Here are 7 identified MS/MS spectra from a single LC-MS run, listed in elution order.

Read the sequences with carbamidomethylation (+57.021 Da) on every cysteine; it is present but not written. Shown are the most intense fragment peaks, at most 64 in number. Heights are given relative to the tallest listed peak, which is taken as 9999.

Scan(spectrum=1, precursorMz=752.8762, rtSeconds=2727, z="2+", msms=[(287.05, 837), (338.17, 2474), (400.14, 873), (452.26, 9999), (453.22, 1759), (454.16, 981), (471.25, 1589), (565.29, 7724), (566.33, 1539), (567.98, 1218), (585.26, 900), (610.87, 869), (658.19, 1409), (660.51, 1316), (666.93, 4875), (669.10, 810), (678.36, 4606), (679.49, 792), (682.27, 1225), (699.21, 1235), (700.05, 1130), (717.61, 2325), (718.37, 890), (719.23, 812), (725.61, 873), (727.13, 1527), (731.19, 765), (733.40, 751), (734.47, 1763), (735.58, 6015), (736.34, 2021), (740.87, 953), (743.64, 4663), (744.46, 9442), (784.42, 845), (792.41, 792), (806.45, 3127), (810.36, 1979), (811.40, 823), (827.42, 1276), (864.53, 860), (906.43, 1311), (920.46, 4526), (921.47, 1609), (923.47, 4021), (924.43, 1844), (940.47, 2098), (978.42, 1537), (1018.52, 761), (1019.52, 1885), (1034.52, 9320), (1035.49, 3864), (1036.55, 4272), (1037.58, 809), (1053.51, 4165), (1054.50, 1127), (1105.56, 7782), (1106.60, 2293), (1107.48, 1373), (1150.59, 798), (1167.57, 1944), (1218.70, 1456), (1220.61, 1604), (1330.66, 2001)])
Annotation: y7 at 806.45; y8 at 920.46; b6 at 585.26; b7 at 699.21; b13 at 1330.66; b7-NH3 at 682.27; p-H2O^2+ at 743.64; y8 13C at 921.47
Potential peptides:
1. LASLAENSMNAVER, fairly confident
Mods: none | Formula: C61H105N19O23S | Calculated mass: 1503.7351 Da | Matched intensity: 13% | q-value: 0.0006 | Precursor neutral mass: 1503.738 Da | Order not shown by the fragments: L1-E6, S8-E13

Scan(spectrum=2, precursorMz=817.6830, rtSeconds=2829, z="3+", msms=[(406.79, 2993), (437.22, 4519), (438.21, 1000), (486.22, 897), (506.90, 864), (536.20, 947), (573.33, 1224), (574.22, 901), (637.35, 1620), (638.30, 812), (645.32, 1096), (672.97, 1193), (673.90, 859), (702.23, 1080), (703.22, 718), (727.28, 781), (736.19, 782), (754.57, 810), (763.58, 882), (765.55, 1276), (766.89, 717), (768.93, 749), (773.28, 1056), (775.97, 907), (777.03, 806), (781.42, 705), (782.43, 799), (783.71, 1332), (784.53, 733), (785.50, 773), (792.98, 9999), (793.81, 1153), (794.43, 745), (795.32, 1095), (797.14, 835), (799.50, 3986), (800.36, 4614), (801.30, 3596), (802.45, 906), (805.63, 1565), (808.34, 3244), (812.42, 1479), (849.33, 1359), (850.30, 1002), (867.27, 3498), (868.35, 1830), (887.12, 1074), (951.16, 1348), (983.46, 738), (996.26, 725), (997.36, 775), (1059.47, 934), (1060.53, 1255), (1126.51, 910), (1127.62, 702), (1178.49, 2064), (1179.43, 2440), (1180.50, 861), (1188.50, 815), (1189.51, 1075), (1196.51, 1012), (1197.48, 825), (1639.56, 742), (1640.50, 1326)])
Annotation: y6 at 486.22; y7 at 573.33; y10 at 812.42; y10^2+ at 406.79; y18^2+ at 792.98; y20^2+ at 887.12; y22^2+ at 951.16; b8 at 736.19; b9 at 867.27; b15^2+ at 727.28; b17 at 1639.56; b21^2+ at 983.46; y10-H2O at 794.43; y10-NH3 at 795.32; b12-H2O at 1060.53; b16-H2O^2+ at 775.97; b9-H2O or y19-H2O^2+ at 849.33; b9 13C at 868.35
Potential peptides:
1. MYQGAGAGMPGGMDEDAPAASGGAGPK, fairly confident
Mods: none | Formula: C100H155N29O37S3 | Calculated mass: 2450.0301 Da | Matched intensity: 35% | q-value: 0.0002 | Precursor neutral mass: 2450.027 Da | Order not shown by the fragments: M1-A5, G6-A7, P10-E15, D16-A17, P18-A20, G22-K27

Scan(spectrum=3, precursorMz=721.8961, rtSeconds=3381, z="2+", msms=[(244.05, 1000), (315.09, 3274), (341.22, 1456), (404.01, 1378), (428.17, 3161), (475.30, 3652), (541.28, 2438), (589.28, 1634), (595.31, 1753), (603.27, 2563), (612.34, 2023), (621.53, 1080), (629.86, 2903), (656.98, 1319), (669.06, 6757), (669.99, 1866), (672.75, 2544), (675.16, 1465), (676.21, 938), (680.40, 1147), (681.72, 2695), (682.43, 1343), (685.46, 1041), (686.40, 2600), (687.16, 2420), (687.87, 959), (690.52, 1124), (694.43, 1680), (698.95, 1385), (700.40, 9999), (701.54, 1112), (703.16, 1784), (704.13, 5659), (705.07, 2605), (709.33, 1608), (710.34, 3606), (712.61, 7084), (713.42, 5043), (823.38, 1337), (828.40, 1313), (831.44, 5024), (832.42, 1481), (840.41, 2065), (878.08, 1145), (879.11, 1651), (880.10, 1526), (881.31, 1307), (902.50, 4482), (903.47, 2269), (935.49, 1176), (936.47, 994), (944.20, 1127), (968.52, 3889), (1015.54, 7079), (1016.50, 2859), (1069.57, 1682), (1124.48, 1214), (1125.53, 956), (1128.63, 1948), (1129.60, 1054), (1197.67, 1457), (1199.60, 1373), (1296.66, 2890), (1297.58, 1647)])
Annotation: y4 at 475.30; y5 at 603.27; y7 at 831.44; y8 at 902.50; y9 at 1015.54; y10 at 1128.63; y11 at 1199.60; b2 at 244.05; b3 at 315.09; b4 at 428.17; b5 at 541.28; b6 at 612.34; b8 at 840.41; b9 at 968.52; b10 at 1069.57; b11 at 1197.67; b12 at 1296.66; b6-NH3 at 595.31; b7-H2O at 709.33; b7-NH3 at 710.34; b8-NH3 at 823.38; p-H2O^2+ at 712.61; y7 13C at 832.42; y8 13C at 903.47; y9 13C at 1016.50; y10 13C at 1129.60; b12 13C at 1297.58
Potential peptides:
1. NEAILADLQTQVK, confident
Mods: none | Formula: C62H107N17O22 | Calculated mass: 1441.7777 Da | Matched intensity: 49% | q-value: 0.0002 | Precursor neutral mass: 1441.778 Da | Order not shown by the fragments: N1-E2, D7-L8

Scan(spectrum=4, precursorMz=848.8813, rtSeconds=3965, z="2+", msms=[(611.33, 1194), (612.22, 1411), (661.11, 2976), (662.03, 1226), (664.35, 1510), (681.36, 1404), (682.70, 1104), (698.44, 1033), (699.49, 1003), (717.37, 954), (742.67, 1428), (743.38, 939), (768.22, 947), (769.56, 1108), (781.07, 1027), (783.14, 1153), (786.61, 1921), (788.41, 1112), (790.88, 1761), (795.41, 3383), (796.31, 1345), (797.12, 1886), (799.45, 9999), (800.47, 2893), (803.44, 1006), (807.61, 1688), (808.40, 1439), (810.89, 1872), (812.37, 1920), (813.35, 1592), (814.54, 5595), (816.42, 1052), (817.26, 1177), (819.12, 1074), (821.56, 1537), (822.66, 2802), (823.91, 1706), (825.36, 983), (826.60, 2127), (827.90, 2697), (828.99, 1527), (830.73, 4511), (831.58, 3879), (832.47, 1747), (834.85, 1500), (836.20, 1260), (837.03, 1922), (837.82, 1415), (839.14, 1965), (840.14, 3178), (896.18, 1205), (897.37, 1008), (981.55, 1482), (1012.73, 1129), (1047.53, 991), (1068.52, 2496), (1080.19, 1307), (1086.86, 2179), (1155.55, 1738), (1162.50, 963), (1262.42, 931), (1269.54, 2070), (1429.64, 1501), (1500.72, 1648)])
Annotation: y5 at 664.35; y6 at 795.41; y7 at 981.55; y8 at 1068.52; y9 at 1155.55; y10 at 1269.54; y11 at 1429.64; y12 at 1500.72; y13^2+ at 799.45; b11 at 1262.42; b6-H2O at 611.33; b6-NH3 at 612.22; p-H2O^2+ at 840.14; y6 13C at 796.31
Potential peptides:
1. VPACNSSWMNDFIR, confident
Mods: only the fixed ones | Formula: C73H109N21O22S2 | Calculated mass: 1695.7497 Da | Matched intensity: 29% | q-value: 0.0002 | Precursor neutral mass: 1695.748 Da | Order not shown by the fragments: N10-D11, F12-R14

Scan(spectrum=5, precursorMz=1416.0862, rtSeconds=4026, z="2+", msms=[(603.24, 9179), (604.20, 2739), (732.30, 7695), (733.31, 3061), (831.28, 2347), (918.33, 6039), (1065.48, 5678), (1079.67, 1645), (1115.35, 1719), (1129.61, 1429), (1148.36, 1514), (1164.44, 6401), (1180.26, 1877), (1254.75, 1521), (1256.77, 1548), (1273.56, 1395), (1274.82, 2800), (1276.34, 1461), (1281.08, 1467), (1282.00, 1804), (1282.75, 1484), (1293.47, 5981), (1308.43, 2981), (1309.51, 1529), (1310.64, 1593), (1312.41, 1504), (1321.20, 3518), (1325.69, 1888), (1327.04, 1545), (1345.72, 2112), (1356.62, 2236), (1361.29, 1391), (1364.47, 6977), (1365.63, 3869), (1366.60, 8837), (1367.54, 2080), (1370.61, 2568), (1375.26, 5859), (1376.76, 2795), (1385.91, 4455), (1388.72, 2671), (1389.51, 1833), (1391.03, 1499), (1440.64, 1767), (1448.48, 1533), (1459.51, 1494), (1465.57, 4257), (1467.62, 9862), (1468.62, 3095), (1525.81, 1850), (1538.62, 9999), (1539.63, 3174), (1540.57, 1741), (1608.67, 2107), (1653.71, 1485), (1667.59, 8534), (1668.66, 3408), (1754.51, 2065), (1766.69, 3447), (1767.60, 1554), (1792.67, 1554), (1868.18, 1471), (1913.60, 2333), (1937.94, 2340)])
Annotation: y5 at 603.24; y6 at 732.30; y7 at 831.28; y8 at 918.33; y9 at 1065.48; y11 at 1309.51; y12 at 1366.60; y13 at 1467.62; y14 at 1538.62; y15 at 1667.59; y18 at 1937.94; y21^2+ at 1180.26; b10 at 1164.44; b11 at 1293.47; b12 at 1364.47; b13 at 1465.57; b17 at 1913.60; b11-NH3 at 1276.34; b13-NH3 at 1448.48; y16 or b16 at 1766.69; y5 13C at 604.20; y6 13C at 733.31; b12 13C at 1365.63; y12 13C at 1367.54; y13 13C at 1468.62; y14 13C at 1539.63; y15 13C at 1668.66
Potential peptides:
1. DLDEEYEGNVEATGEDFSVEPSDER, confident
Mods: none | Formula: C117H171N29O53 | Calculated mass: 2830.1577 Da | Matched intensity: 63% | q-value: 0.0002 | Precursor neutral mass: 2830.158 Da | Order not shown by the fragments: D1-E4, E5-E7, G8-V10, E15-D16, P21-R25

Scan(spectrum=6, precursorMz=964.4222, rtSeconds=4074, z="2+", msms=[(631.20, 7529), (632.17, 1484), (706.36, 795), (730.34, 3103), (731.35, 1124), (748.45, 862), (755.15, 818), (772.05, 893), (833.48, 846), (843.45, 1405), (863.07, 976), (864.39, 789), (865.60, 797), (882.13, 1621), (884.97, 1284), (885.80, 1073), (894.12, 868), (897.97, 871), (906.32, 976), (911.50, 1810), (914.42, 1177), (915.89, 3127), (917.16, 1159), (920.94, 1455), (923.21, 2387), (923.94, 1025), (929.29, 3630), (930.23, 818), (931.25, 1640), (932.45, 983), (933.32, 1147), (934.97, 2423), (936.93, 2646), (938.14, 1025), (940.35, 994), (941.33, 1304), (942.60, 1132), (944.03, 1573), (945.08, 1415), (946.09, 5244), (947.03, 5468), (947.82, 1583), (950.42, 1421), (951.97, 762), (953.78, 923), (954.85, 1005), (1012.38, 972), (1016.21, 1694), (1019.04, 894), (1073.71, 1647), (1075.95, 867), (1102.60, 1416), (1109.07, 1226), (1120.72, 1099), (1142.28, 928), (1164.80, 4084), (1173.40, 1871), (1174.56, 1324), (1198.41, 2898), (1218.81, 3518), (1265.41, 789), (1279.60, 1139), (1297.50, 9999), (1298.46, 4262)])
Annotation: y6 at 631.20; y7 at 730.34; y12 at 1173.40; b8 at 755.15; b10 at 941.33; b11 at 1012.38; b13 at 1198.41; b14 at 1297.50; y6 13C at 632.17; y7 13C at 731.35; y12 13C at 1174.56; b14 13C at 1298.46
Potential peptides:
1. DAGPEDAVADADAVPDVETA, fairly confident
Mods: none | Formula: C79H122N20O36 | Calculated mass: 1926.8331 Da | Matched intensity: 31% | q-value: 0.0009 | Precursor neutral mass: 1926.830 Da | Order not shown by the fragments: D1-V8, A9-D10, D12-A13, P15-A20

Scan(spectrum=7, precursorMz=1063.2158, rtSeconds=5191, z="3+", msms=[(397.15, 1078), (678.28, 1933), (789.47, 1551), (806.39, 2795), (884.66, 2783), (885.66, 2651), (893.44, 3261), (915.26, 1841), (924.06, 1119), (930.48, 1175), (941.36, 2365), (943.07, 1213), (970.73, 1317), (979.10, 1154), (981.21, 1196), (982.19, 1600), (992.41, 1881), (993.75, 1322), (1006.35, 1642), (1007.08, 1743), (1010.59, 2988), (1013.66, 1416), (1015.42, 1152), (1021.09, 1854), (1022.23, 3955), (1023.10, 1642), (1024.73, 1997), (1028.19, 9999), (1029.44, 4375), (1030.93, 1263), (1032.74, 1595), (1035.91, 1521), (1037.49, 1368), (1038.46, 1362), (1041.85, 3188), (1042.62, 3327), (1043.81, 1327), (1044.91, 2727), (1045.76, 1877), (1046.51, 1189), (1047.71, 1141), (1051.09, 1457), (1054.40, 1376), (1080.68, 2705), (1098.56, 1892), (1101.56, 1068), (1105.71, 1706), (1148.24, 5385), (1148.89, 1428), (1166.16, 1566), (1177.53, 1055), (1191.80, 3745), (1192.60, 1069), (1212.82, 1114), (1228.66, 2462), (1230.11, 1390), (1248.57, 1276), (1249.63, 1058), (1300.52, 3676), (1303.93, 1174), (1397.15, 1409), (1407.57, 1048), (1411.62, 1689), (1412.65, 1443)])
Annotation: y3 at 397.15; y6 at 678.28; y7 at 806.39; y8 at 893.44; y9 at 992.41; y10 at 1105.71; y21^2+ at 1080.68; y26^2+ at 1300.52; b10 at 915.26; b11 at 1028.19; b20^2+ at 970.73; b21^2+ at 1006.35; b22^2+ at 1041.85; b23^2+ at 1098.56; b24^2+ at 1148.24; b25^2+ at 1191.80; b27^2+ at 1303.93
Potential peptides:
1. GSILSMPGGDIPPGGEYIQAAALVSQPALYSK, fairly confident
Mods: none | Formula: C143H227N35O45S | Calculated mass: 3186.6271 Da | Matched intensity: 38% | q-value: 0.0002 | Precursor neutral mass: 3186.626 Da | Order not shown by the fragments: G1-M6, P7-D10, P12-A20, A28-L29, Y30-K32

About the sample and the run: Peptides were produced with trypsin as the protease. The experiment used CID for fragmentation. Expect fragment mass errors of up to 0.5 m/z.